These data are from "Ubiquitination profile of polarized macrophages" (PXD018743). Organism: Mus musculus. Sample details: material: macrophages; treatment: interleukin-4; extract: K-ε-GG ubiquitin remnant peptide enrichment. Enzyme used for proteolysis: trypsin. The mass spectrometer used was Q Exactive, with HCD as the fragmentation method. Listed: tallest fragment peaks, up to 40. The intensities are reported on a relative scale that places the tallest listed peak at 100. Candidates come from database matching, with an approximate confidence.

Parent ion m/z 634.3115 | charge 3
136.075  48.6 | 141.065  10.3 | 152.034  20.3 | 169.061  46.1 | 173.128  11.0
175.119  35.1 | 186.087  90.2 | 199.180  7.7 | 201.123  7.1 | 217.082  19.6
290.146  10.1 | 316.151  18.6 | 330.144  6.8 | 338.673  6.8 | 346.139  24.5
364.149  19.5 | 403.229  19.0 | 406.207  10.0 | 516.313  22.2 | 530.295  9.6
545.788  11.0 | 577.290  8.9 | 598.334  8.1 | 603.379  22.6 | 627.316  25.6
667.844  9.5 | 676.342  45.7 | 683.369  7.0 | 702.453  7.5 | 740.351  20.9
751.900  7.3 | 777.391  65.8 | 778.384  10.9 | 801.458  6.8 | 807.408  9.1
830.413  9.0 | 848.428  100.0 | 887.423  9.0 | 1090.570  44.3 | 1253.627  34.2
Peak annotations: 848.428 = y7 | 186.087 = b2 | 777.391 = y6 | 136.075 = immonium Y | 169.061 = b2-17 | 676.342 = y5 | 1090.570 = y8 | 175.119 = y1 | 1253.627 = y9 | 627.316 = y9^2 | 346.139 = int FSE-18 | 516.313 = y4 | 217.082 = int SE | 364.149 = int FSE | 403.229 = y3 | 316.151 = int SEV | 545.788 = y8^2 | 290.146 = y2 | 406.207 = int YK[+114.0429] | 667.844 = y10-18^2 | 830.413 = y7-18 | 338.673 = y5^2
Proposed peptide: GQFSEVYK[+114.0429]ATC[+57.0215]LLDR (high, 99%)
Mods: a diglycine remnant of ubiquitin on K8 and carbamidomethylation on C11; Chemical formula: C82H129N23O27S; Calculated mass: 1899.9149 Da; Precursor error: -1.2 ppm; Taxon: Mus musculus; Measured neutral mass: 1899.913 Da